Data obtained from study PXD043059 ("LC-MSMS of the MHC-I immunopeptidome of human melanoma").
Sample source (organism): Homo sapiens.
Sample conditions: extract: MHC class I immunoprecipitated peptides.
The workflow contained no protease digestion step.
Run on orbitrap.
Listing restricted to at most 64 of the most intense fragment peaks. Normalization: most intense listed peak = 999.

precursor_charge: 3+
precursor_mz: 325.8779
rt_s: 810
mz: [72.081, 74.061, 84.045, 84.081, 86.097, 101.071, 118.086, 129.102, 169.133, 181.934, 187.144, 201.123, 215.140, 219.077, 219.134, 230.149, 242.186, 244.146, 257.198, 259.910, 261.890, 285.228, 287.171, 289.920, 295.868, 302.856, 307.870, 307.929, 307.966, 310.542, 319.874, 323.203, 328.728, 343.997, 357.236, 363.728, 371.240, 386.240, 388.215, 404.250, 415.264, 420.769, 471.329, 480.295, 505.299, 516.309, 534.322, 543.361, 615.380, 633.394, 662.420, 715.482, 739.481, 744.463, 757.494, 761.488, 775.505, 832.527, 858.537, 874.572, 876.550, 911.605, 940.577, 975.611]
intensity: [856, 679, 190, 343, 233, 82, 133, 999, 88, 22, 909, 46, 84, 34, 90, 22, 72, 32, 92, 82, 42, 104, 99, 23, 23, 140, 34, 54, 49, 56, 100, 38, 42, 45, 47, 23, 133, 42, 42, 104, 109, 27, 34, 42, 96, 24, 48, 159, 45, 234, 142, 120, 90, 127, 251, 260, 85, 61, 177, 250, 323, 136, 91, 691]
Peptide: TLKKTGKTV - 0.99
Modified residues: none; Molecular formula: C43H82N12O13; Theoretical neutral mass: 974.6124 Da; Error: -0.6 ppm; Matched intensity: 57%; Cleavages seen: 7 of 8; Neutral mass: 974.612 Da
Interpreted peaks:
118.09 y1
219.13 y2
404.25 y4
505.30 y5
633.39 y6
761.49 y7
874.57 y8
215.14 b2
471.33 b4
757.49 b7
858.54 b8
201.12 y2-18
386.24 y4-18
244.15 y5-18(2+)
615.38 y6-18
744.46 y7-17
739.48 b7-18
420.77 b8-18(2+)
74.06 a1
187.14 a2
319.87 p-18(3+)
230.15 internal KT
242.19 internal LK
257.20 internal KK
287.17 internal KTG
415.26 internal KKTG
72.08 immonium V
84.08 immonium K-17
86.10 immonium L/I